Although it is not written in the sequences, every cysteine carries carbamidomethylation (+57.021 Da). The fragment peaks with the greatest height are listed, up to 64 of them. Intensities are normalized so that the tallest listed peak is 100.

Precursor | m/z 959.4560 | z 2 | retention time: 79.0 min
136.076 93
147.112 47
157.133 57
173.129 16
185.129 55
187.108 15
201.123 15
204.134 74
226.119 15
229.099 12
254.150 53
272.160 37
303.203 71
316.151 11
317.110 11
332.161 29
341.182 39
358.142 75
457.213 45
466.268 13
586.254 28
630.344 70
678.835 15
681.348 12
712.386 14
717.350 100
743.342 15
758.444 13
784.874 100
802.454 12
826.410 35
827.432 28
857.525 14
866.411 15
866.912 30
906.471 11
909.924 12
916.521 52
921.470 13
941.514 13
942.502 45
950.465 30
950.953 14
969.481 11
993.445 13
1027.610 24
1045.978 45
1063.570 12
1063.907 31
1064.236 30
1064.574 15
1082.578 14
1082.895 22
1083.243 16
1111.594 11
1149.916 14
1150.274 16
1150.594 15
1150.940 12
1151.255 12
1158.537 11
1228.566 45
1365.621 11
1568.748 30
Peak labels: 147.112 y1 +K; 204.134 y2 +G; 303.203 y3 +V; 466.268 y4 +Y; 826.410 y7 +SCL; 1228.566 y11; 678.835 y12++ +K; 1568.748 y14 +PD; 784.874 y14++; 866.411 y15++ +Y; 909.924 y16++ +S; 187.108 b2 +VS; 993.445 b9; 332.161 b3-H2O; 950.465 prec-H2O++; 950.953 prec-NH3++; 341.182 int(PDK); 136.076 imm. Y; 866.912 y15++ iso1
Possible sequences:
  VSYPDKGDMVSCLYVGK | 0.99
PTMs: only the fixed ones
Monoisotopic mass: 1916.9012 Da
Precursor error: -2.0 ppm
Bonds covered: 11 of 16
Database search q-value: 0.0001
Organism: Nematostella vectensis
Stretches of unproven order: P4-D5, G7-M9, S11-L13

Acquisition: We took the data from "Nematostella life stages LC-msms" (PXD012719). Taxonomy: Nematostella vectensis. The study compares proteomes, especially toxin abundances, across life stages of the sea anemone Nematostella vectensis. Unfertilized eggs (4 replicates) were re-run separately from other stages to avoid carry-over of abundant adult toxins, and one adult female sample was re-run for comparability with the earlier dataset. The peptides result from digestion with trypsin. The mass spectrometer used was Q Exactive, with HCD as the fragmentation method.